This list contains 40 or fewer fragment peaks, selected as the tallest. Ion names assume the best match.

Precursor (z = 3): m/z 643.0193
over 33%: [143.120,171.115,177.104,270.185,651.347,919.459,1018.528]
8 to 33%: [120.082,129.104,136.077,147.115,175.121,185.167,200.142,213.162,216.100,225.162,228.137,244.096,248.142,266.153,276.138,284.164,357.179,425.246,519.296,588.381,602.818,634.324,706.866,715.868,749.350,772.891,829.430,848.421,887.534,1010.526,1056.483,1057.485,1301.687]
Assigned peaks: a2 143.120 | b2 171.115 | y1 175.121 | internal IV-CO 185.167 | internal LN-CO 200.142 | internal IV 213.162 | internal NE-CO 216.100 | internal LN 228.137 | internal NE 244.096 | internal PSV-H2O 266.153 | b3 270.185 | internal PSV 284.164 | internal LNE 357.179 | y4 519.296 | y11 2+ 602.818 | y5 634.324 | y12 2+ 651.347 | y13-H2O 2+ 706.866 | y13 2+ 715.868 | y6 749.350 | y14 2+ 772.891 | y15 2+ 829.430 | y7 848.421 | y8 919.459 | y9 1018.528 | y12 1301.687
First choice: GIVLNEPSVVAVDDKTDR, probability 99%
Molecular formula: C82H139N23O30 | From protein: Cell shape-determining protein MreB (mreB, A0AB35G1H5) | Organism: Leuconostoc gelidum | Neutral mass: 1926.036 Da | Stretches of unproven order: G1-I2, S8-V9, K15-D17

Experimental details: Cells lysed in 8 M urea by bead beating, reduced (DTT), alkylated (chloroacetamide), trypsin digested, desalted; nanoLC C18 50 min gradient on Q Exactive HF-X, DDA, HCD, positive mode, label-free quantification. Sample details: material: bacterial cells; medium: meat simulation medium; time: exponential growth phase. Digestion was done with trypsin. Recorded with HCD fragmentation (instrument: Q Exactive HF-X).